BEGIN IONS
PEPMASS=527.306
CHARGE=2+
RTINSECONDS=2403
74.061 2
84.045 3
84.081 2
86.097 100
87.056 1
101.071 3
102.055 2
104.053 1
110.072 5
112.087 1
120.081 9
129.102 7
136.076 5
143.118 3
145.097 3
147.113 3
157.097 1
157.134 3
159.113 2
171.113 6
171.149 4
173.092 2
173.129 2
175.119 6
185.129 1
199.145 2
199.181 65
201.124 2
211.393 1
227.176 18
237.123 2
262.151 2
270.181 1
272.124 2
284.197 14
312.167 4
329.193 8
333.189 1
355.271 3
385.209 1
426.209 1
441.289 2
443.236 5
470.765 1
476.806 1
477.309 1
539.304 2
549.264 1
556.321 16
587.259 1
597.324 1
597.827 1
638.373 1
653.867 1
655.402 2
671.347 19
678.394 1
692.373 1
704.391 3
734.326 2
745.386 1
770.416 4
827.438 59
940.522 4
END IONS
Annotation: 175.119 is y1, 329.193 is y3, 443.236 is y4, 556.321 is y5, 671.347 is y6, 770.416 is y7, 827.438 is y8, 940.522 is y9, 470.765 is y9(2+), 227.176 is b2, 284.197 is b3, 312.167 is y3-NH3, 426.209 is y4-NH3, 199.181 is a2, 129.102 is int(GV-CO), 143.118 is int(IG-CO), 157.097 is int(GV), 171.113 is int(IG), 270.181 is int(IGV), 272.124 is int(GVD), 385.209 is int(IGVD), 86.097 is L/I immonium, 87.056 is N immonium, 112.087 is R-NH3 immonium
Peptide: IIGVDLNPGR, firm
Elemental formula: C46H80N14O14
Calculated mass: 1052.5978 Da
Cleavages seen: 8 of 9
Source protein: S-(hydroxymethyl)glutathione dehydrogenase (adhC, Q0K1Y8)
Protein's organism: Cupriavidus necator
Stretches of unproven order: P8-G9

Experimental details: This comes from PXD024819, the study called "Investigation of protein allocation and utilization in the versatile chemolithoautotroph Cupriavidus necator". This one is from Cupriavidus necator H16. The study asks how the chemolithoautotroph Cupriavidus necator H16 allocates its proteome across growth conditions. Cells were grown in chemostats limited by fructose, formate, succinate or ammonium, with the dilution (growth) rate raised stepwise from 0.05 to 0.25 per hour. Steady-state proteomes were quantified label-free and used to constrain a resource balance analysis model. Experimental condition: strain: H16 (DSM 428); genome: GCA_000009285.2; material: whole cells; setting: chemostat steady state; medium: minimal medium, ammonium limitation (fructose carbon source); dilution rate: 0.20 per hour. The proteins were cleaved with trypsin. Note that the data were acquired on Q Exactive HF with HCD fragmentation.